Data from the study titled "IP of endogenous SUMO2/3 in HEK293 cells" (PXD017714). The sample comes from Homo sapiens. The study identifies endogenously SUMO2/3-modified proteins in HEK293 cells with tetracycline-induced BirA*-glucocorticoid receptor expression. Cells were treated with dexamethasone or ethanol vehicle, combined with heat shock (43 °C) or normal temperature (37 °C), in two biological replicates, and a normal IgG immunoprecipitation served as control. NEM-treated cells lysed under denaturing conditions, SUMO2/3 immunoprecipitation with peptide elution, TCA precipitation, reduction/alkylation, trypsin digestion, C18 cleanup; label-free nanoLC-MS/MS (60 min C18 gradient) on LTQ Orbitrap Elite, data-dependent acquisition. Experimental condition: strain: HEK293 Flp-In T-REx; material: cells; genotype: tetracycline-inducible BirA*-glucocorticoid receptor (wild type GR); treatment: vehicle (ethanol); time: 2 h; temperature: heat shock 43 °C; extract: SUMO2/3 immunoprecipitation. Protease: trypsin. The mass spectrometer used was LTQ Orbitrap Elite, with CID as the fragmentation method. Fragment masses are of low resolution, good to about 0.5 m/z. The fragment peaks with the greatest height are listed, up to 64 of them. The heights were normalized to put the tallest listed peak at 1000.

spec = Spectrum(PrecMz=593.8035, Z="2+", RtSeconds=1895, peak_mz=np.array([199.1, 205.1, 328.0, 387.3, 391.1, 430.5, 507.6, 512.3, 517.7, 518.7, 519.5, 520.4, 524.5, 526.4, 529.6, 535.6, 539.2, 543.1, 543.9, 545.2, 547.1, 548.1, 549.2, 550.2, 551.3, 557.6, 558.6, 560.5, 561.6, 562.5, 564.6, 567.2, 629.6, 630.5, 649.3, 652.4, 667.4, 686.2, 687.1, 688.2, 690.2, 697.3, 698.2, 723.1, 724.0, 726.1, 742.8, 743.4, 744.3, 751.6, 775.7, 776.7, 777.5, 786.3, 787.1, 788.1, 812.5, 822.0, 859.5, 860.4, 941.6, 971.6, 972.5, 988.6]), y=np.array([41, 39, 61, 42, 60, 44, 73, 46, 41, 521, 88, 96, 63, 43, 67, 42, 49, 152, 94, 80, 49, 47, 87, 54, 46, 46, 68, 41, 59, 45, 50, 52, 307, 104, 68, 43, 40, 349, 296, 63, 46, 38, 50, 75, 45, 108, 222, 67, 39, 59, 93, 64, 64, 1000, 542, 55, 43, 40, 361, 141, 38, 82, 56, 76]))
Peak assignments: y4 at 520.4, y7 +PLE at 859.5, y8 +E at 988.6, b2 +TP at 199.1, b6 at 667.4, y8-17 at 971.6, y7+i at 860.4, y8-17+i at 972.5
First choice: TPEPLEEFPK (probable, 90%)
Modified residues: none; Chemical formula: C55H83N11O18; Theoretical neutral mass: 1185.5918 Da; Error: +0.6 ppm; Backbone bonds with an ion: 3 of 9; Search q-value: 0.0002; Protein: Myb-related protein B (MYBL2, P10244); Taxon: Homo sapiens; Precursor neutral mass: 1185.592 Da